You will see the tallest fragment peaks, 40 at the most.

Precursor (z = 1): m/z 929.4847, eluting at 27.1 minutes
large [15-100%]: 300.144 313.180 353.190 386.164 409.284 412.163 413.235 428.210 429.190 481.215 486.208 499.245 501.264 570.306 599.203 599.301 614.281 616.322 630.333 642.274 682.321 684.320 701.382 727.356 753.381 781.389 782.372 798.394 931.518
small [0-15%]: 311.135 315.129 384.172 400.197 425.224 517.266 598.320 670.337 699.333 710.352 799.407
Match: VEALGEQAL
How sure: 95%
Competing matches: VEALQEQL (5%)
Modifications: none
Precursor mass error: -9.8 ppm
Intensity explained: 47%
Backbone bonds with an ion: 6 of 8
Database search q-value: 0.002
From protein: Transmembrane protein 245 (TMEM245, Q9H330)
Position in protein: 135-143
Protein's organism: Homo sapiens
Peak identities (first sequence): 300.14 = b3; 313.18 = y3-H2O; 315.13 = int. GEQ; 386.16 = int. GEQA; 413.24 = b4; 428.21 = int. LGEQ; 499.25 = y5-H2O; 517.27 = y5; 599.30 = b6; 630.33 = y6; 701.38 = y7; 710.35 = b7-NH3; 727.36 = b7; 781.39 = b8-NH3; 798.39 = b8; 799.41 = b8 M+1

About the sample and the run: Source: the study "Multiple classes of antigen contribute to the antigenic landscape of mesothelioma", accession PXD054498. Source species: Homo sapiens. Sample conditions: material: pleural effusion cells; clinical group: epithelioid malignant pleural mesothelioma; extract: HLA class I peptides (W6/32 immunoprecipitation). Proteolytic digestion was not part of the sample preparation. The experiment used Bruker Daltonics timsTOF series as its mass spectrometer.